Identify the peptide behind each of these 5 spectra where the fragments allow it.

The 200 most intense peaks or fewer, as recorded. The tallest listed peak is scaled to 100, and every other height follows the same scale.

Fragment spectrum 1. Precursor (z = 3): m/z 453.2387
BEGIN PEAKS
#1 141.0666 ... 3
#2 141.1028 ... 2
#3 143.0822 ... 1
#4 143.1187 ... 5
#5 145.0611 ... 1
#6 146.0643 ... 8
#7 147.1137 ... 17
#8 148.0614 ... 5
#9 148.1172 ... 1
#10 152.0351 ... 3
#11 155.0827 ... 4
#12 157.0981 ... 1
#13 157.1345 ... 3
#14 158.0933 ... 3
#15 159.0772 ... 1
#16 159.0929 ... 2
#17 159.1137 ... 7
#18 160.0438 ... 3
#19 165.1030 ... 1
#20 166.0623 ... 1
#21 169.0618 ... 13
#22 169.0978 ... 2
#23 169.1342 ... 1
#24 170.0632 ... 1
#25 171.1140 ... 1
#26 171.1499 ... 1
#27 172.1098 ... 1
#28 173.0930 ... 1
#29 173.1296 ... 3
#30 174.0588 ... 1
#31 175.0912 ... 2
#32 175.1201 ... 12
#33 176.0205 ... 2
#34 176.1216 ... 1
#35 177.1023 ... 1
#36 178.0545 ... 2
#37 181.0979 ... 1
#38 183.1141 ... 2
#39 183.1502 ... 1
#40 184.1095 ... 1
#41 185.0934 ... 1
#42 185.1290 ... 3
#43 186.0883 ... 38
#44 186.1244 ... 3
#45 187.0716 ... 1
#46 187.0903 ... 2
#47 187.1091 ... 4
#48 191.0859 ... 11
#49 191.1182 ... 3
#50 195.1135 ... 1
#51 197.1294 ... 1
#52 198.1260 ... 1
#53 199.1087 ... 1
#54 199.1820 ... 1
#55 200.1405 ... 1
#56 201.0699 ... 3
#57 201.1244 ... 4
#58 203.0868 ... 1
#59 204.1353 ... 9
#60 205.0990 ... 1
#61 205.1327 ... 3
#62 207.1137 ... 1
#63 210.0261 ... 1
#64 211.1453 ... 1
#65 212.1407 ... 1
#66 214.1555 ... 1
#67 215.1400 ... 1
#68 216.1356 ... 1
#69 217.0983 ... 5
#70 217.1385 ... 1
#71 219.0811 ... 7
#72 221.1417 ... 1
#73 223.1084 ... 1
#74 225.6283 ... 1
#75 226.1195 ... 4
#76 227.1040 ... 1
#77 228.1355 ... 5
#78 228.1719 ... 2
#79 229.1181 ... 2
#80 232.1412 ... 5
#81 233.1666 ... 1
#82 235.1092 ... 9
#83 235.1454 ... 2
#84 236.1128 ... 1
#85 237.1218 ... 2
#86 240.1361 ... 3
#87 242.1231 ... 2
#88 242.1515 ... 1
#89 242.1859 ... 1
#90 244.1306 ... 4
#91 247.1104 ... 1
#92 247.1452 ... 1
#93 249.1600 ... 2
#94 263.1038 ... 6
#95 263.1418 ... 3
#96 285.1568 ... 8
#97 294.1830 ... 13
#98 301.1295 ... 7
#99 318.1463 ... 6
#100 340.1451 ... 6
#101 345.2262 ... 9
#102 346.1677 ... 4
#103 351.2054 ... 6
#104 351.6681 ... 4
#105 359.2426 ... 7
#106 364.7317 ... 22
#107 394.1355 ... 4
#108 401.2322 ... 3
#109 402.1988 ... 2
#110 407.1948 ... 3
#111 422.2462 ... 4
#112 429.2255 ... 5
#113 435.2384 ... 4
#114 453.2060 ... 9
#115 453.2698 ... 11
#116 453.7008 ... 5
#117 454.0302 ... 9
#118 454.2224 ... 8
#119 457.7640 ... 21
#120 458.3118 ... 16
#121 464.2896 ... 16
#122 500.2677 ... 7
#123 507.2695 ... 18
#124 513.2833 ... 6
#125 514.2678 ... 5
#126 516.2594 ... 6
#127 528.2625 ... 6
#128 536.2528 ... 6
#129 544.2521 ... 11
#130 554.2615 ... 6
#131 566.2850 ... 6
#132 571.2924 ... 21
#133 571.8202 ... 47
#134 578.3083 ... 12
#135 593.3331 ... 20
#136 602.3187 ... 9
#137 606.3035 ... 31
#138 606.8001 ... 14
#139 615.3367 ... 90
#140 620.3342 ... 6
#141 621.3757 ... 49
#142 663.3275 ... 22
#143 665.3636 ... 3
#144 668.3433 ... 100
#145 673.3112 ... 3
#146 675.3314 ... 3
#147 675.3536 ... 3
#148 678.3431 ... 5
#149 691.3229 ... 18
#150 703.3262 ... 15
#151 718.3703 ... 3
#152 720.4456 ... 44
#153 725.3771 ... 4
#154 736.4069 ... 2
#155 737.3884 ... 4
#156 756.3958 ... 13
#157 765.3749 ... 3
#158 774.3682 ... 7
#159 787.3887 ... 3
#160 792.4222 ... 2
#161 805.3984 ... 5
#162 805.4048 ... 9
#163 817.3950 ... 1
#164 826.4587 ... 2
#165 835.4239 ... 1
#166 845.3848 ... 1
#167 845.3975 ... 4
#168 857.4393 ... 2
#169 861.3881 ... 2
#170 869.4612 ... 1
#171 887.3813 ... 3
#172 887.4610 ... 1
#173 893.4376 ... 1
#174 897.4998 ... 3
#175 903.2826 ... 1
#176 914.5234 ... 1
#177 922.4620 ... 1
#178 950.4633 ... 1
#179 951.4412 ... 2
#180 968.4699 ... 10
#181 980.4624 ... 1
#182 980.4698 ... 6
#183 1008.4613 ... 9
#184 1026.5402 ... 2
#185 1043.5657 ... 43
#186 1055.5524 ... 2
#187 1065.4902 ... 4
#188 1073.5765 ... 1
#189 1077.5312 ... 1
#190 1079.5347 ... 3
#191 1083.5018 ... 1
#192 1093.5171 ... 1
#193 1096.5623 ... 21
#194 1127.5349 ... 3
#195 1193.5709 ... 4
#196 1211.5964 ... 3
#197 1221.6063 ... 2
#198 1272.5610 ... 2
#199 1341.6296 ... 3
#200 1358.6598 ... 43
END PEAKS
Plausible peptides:
1) VKN[Deamidated]GTTYEGIFK | favoured
Precursor neutral mass: 1356.694 Da
Peak annotations: b11^2 at 606.3035, y5 at 593.3331, y1 at 147.1137, y4 at 464.2896, b11^2 isotope at 606.8001, y2 at 294.1830, y6 at 756.3958, y3^2 at 204.1353, b6 at 602.3187, y7^2 at 429.2255, a7 at 737.3884, b11 at 1211.5964, b7 at 765.3749, y7 at 857.4393, b2 at 228.1719, b9 at 951.4412, b2-NH3 at 211.1453, y1 isotope at 148.1172

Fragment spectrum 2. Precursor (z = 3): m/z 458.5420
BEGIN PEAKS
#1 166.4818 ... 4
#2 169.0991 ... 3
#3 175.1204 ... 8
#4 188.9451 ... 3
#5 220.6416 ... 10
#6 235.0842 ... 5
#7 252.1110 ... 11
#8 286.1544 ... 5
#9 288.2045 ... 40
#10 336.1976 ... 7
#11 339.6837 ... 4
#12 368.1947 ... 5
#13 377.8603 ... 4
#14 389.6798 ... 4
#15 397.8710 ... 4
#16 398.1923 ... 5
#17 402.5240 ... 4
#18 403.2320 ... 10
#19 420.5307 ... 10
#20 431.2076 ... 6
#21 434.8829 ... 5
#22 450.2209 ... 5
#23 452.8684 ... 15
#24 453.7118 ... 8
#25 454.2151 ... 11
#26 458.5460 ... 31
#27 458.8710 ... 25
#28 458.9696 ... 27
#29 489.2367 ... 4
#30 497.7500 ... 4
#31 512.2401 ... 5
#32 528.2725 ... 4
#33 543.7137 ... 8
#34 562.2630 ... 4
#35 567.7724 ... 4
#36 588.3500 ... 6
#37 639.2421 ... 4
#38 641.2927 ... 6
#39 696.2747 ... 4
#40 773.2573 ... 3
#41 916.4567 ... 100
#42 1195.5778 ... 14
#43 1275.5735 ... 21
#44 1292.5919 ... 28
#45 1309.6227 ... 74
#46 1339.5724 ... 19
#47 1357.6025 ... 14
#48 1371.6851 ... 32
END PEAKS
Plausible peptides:
1) NHEEEM[Oxidation]K[Carbamidomethyl]DLR | favoured
Precursor neutral mass: 1372.604 Da
Peak annotations: y2 at 288.2045, p^3 at 458.5460, p-NH3^3 at 452.8684, y9-CH4SO at 1195.5778, b2 at 252.1110, y3 at 403.2320, y9^3 at 420.5307, b8^2 at 543.7137, y1 at 175.1204, y5-CH4SO^2 at 336.1976, y4 at 588.3500, b2-NH3 at 235.0842, y5^2 at 368.1947, b5 at 639.2421

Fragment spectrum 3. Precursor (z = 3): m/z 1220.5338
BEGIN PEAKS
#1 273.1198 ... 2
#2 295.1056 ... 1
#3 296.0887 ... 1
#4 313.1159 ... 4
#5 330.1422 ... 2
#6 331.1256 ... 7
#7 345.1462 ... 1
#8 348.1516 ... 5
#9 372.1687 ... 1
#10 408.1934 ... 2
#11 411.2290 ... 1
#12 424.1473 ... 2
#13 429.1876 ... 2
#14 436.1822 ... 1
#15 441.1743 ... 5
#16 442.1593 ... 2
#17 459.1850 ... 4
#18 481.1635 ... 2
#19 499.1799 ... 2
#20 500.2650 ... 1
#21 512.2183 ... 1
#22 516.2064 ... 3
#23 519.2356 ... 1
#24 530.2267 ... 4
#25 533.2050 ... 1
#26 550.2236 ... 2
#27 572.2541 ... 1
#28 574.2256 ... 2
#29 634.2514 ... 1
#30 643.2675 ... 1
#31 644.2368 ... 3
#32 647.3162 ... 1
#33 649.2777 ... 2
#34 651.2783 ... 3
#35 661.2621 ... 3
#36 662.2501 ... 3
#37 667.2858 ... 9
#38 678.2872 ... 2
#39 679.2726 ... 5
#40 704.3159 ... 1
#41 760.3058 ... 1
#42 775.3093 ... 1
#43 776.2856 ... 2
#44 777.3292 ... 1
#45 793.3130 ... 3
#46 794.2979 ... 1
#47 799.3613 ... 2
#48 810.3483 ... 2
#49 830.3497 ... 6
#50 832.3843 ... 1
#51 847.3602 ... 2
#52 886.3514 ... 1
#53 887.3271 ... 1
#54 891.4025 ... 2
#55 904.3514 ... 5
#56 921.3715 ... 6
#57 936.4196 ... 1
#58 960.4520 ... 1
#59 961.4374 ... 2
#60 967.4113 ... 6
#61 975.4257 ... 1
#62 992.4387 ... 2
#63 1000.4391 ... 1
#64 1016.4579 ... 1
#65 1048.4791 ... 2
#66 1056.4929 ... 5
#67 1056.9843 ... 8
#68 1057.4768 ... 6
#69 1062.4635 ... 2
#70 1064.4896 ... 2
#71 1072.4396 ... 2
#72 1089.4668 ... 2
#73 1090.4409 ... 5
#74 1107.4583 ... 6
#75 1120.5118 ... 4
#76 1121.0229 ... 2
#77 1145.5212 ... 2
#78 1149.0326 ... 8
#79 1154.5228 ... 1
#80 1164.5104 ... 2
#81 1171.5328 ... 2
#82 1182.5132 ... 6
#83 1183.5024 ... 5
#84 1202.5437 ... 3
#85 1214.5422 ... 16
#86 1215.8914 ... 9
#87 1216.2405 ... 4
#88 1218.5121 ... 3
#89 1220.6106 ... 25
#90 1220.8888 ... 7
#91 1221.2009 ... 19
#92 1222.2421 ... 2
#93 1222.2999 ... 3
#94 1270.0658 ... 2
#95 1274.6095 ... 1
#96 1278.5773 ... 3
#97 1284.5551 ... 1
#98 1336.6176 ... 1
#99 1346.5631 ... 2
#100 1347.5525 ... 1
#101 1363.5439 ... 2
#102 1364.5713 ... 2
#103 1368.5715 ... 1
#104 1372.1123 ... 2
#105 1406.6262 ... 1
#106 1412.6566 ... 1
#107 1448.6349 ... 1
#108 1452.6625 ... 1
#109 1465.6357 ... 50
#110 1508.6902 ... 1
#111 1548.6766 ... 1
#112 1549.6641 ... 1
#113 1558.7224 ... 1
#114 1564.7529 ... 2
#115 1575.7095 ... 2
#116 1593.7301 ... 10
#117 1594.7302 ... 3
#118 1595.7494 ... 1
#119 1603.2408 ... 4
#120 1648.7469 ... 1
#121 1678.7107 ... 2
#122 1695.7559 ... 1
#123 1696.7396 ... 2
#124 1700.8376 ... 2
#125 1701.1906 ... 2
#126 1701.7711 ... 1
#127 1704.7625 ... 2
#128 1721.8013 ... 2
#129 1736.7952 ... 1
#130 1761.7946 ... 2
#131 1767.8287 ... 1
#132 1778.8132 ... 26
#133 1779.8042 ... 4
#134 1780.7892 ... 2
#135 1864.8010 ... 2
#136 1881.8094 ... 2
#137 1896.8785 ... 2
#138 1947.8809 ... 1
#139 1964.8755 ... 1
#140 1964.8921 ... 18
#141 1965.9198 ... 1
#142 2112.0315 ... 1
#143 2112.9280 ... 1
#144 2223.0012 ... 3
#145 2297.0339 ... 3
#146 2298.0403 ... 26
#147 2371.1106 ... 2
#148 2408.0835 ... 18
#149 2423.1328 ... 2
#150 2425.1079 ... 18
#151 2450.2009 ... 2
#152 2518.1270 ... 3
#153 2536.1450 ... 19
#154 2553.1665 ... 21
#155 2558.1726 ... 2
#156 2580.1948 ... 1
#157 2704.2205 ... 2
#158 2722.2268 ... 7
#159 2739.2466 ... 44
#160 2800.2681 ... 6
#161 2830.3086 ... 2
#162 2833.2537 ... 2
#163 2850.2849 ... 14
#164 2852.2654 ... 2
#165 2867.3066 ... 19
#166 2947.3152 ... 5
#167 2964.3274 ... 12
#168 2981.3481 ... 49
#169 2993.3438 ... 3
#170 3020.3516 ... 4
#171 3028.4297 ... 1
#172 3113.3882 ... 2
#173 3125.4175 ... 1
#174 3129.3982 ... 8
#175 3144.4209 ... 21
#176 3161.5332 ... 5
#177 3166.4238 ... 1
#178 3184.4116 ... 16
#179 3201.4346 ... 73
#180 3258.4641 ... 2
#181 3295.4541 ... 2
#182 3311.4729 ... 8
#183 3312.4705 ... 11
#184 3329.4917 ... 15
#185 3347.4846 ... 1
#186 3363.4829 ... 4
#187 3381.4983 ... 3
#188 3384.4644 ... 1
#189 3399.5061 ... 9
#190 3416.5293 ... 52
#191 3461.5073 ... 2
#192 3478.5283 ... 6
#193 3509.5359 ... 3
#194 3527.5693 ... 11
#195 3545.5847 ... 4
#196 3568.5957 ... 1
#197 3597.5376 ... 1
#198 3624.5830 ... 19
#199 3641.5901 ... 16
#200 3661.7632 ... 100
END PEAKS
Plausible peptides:
1) N[Deamidated]QSQGYNQWQQGQFWGQKPWSQHYHQGYY | uncertain
2) NQ[Deamidated]SQGYNQWQQGQFWGQKPWSQHYHQGYY | outside chance
3) NQSQ[Deamidated]GYNQWQQGQFWGQKPWSQHYHQGYY | outside chance
Precursor neutral mass: 3658.580 Da
Peak annotations for the leading candidate: y25 at 3201.4346, y27 at 3416.5293, y11 at 1465.6357, y23 at 2981.3481, y21 at 2739.2466, y14 at 1778.8132, y20 at 2553.1665, y24 at 3144.4209, y20-NH3 at 2536.1450, y22 at 2867.3066, y19 at 2425.1079, y15 at 1964.8921, y19-NH3 at 2408.0835, p-H2O^3 at 1214.5422, y25-NH3 at 3184.4116, y26 at 3329.4917, y22-NH3 at 2850.2849, y23-NH3 at 2964.3274, y26-H2O isotope at 3312.4705, y28-NH3 at 3527.5693, y12 at 1593.7301, y27-NH3 at 3399.5061, y5 at 667.2858, y26-H2O at 3311.4729, y18^2 at 1149.0326, b3 at 331.1256, y21-NH3 at 2722.2268, b28 at 3478.5283, y7 at 967.4113, b9 at 1107.4583, b8 at 921.3715, y6 at 830.3497, y9 at 1182.5132, b6 at 679.2726, y16^2 at 1056.4929, b8-NH3 at 904.3514, b9-NH3 at 1090.4409, b4-H2O at 441.1743, y4 at 530.2267, b4 at 459.1850, y17^2 at 1120.5118, b3-H2O at 313.1159, y14 isotope at 1779.8042, b24 at 2993.3438, b5 at 516.2064, y18 at 2297.0339, b6-H2O at 661.2621, a6 at 651.2783, b6-NH3 at 662.2501, y17-NH3 at 2223.0012, y12 isotope at 1594.7302, b7 at 793.3130, b26 at 3258.4641, int PWSQHY at 799.3613, b5-NH3 at 499.1799, b28-NH3 at 3461.5073, y17^2 isotope at 1121.0229, int SQG at 273.1198, b14-NH3 at 1678.7107, b18-NH3^2 at 1089.4668, b15 at 1881.8094, b4-NH3 at 442.1593, y12-H2O at 1575.7095, y14-NH3 at 1761.7946, y13 at 1721.8013, b7-NH3 at 776.2856, int NQW at 429.1876, b15-NH3 at 1864.8010, b25-NH3 at 3113.3882, b11-NH3 at 1346.5631, y13-NH3 at 1704.7625, int SQGY at 436.1822, y2 at 345.1462, int GQFW at 519.2356, b13 at 1548.6766, y4-H2O at 512.2183, y10 at 1368.5715, y15-NH3 at 1947.8809, b7-H2O at 775.3093, int WGQ at 372.1687, b23-H2O^2 at 1406.6262, int WGQK at 500.2650

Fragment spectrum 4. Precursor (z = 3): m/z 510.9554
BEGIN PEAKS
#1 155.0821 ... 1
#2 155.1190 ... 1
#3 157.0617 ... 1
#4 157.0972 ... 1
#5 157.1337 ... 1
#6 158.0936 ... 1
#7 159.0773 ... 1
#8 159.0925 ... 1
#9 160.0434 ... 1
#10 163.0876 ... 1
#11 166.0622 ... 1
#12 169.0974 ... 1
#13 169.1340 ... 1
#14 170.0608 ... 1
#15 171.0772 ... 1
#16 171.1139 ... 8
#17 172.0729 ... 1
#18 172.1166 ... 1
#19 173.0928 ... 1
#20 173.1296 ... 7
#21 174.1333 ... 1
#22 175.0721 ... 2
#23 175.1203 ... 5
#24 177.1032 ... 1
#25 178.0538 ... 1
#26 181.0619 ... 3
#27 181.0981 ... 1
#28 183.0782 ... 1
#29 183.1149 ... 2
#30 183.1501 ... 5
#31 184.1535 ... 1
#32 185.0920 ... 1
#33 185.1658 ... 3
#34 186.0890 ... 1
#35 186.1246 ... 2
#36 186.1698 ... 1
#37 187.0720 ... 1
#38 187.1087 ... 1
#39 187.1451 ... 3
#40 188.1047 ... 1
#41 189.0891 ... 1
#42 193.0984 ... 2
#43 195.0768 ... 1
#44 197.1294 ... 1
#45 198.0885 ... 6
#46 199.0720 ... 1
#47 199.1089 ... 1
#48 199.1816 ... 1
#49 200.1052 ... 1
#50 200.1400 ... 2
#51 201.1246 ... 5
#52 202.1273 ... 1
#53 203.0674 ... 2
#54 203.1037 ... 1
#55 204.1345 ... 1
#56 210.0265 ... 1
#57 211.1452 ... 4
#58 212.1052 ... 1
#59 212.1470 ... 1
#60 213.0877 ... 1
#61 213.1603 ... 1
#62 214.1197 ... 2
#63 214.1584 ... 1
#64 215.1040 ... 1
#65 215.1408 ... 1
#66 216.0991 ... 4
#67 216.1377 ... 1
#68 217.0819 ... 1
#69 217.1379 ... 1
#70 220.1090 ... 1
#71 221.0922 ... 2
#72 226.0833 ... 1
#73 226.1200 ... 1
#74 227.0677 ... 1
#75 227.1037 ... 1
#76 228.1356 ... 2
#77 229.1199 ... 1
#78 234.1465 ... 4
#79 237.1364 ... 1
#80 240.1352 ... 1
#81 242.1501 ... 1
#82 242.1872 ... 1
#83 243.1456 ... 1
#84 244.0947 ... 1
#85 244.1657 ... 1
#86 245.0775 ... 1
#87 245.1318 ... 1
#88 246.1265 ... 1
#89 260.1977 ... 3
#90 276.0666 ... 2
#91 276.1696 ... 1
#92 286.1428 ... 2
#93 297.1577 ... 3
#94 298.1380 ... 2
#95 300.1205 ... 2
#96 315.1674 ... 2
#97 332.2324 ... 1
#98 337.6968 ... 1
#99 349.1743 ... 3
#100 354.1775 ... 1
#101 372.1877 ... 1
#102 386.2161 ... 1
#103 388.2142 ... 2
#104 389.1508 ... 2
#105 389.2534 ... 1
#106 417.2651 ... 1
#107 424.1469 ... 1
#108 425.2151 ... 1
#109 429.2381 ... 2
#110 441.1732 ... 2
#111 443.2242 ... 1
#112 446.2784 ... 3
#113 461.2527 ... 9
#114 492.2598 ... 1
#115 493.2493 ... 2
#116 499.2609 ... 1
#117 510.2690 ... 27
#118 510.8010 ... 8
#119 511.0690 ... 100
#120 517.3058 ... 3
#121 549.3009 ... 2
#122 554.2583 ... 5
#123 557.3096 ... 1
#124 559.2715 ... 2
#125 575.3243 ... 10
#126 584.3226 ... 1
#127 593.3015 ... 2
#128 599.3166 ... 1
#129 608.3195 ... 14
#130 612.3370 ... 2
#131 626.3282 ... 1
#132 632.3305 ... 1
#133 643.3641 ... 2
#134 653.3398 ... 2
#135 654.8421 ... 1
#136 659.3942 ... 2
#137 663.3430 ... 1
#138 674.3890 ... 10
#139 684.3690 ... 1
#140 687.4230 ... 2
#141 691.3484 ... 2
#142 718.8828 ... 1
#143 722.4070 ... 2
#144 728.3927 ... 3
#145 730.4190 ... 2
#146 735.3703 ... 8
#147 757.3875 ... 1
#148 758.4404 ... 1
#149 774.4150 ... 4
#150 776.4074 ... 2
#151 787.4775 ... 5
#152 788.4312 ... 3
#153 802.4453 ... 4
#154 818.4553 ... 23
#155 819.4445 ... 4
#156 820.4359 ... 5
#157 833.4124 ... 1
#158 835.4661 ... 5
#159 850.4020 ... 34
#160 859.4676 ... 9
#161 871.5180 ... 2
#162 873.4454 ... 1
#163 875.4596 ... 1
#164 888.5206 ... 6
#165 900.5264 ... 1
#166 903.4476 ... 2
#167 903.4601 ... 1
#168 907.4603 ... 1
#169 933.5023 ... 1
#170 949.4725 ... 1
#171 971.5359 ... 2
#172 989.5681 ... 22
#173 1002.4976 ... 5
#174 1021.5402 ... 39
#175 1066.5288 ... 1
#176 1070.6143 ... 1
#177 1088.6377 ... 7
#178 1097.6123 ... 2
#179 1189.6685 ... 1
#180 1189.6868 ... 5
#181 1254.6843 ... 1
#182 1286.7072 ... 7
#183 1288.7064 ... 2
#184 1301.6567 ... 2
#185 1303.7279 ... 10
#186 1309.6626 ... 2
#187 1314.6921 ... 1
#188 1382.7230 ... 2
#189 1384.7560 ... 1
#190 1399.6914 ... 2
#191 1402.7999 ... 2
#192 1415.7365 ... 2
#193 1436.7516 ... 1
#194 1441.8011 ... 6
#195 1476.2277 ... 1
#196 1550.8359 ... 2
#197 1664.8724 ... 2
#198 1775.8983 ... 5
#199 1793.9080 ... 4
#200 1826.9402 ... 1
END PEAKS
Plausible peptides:
1) AGVNTVTTLVENK[Carbamidomethyl]K | uncertain
2) AGVNTVTTLVENKK[Carbamidomethyl] | outside chance
Precursor neutral mass: 1529.844 Da
Peak annotations for the leading candidate: y8 at 989.5681, y5 at 674.3890, y11 at 1303.7279, y4 at 575.3243, y9 at 1088.6377, y11-NH3 at 1286.7072, y7 at 888.5206, y13-H2O at 1441.8011, y10 at 1189.6868, y6 at 787.4775, int VNT-H2O at 297.1577, y3 at 446.2784, b3 at 228.1356, y11-H2O^2 at 643.3641, y12 at 1402.7999, a3 at 200.1400, y13^2 at 730.4190, int VNT at 315.1674, b13 at 1384.7560, y4-H2O at 557.3096, b5 at 443.2242, y5^2 at 337.6968, b5-H2O at 425.2151, int GVNT at 372.1877, b13-NH3^2 at 684.3690, y9-H2O at 1070.6143, y2 at 332.2324

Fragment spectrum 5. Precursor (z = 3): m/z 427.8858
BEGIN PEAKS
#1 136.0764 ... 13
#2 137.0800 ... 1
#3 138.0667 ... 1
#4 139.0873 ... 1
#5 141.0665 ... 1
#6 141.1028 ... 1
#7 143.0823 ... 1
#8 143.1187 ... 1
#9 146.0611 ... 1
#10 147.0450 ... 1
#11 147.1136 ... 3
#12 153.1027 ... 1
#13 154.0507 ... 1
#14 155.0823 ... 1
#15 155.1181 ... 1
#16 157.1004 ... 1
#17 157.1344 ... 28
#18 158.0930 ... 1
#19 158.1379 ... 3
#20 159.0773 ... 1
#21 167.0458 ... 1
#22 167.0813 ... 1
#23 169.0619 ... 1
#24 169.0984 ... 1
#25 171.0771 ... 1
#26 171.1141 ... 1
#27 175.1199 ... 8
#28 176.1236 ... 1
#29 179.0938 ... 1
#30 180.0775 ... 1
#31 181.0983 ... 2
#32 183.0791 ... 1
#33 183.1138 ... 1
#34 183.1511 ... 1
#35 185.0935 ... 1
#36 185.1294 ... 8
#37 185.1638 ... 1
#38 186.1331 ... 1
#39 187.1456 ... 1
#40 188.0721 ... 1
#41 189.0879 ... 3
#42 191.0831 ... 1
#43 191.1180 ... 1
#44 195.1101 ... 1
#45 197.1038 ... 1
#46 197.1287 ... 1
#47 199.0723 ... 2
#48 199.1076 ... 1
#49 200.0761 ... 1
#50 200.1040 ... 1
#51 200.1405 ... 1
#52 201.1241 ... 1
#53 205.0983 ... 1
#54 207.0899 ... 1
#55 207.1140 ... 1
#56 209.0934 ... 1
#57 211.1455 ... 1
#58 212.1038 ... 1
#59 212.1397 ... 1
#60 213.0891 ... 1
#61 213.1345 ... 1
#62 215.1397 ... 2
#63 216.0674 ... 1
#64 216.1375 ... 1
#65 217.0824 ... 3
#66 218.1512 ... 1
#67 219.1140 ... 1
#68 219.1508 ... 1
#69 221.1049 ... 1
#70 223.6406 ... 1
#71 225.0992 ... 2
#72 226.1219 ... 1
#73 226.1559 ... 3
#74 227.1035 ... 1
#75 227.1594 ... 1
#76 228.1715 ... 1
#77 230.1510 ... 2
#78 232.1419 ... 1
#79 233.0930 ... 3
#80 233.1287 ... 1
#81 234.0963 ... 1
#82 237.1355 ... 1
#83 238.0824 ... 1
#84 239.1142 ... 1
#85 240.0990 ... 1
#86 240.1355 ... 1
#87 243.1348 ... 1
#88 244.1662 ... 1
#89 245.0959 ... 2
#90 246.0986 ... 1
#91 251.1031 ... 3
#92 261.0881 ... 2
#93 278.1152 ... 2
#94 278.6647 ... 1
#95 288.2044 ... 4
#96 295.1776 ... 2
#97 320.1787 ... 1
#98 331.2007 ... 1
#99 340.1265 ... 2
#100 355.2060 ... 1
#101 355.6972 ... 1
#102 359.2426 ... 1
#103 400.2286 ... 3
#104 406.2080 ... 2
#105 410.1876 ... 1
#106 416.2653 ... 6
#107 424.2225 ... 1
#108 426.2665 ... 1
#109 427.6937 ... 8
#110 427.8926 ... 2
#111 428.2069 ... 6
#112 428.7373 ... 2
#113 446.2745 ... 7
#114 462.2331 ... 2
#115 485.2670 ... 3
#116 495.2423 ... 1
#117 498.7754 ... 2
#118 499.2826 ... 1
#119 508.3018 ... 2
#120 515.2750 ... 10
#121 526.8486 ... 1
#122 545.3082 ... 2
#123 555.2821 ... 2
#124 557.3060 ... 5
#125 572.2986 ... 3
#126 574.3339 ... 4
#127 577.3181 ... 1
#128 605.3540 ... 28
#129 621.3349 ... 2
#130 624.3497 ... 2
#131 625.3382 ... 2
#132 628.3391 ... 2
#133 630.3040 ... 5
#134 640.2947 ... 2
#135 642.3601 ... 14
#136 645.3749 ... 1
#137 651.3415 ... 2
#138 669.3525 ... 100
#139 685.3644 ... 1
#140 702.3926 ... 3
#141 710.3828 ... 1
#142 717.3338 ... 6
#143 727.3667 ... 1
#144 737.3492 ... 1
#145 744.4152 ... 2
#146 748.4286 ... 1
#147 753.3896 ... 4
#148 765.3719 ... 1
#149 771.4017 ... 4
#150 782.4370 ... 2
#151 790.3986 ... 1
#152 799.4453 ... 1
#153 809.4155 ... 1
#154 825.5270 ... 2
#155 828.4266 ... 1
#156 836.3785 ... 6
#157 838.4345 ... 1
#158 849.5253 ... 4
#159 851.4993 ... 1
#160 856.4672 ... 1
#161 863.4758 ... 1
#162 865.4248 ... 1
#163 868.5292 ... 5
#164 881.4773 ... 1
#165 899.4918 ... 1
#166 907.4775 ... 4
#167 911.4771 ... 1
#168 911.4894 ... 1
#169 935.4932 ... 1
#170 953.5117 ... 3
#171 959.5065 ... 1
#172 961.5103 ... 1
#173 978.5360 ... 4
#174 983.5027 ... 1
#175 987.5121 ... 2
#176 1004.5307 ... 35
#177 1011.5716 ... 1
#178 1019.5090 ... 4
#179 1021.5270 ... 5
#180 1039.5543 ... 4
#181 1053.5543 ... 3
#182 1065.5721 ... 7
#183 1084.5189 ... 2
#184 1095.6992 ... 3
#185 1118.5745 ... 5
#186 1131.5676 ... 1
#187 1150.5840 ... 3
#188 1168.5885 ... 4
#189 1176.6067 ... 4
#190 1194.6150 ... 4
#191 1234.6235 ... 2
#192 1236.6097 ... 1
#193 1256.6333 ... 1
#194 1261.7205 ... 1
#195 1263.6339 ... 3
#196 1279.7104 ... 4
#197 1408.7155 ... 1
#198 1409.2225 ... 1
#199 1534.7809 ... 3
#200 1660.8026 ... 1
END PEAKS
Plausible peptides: not identified
Precursor neutral mass: 1280.636 Da

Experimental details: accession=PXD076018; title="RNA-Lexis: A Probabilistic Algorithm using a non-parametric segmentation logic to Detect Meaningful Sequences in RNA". The biological material was derived from Homo sapiens. Protease: trypsin. Instrument of acquisition: Orbitrap Exploris 480. Fragment m/z values are singly charged equivalents where a charge could be assigned, and as recorded otherwise.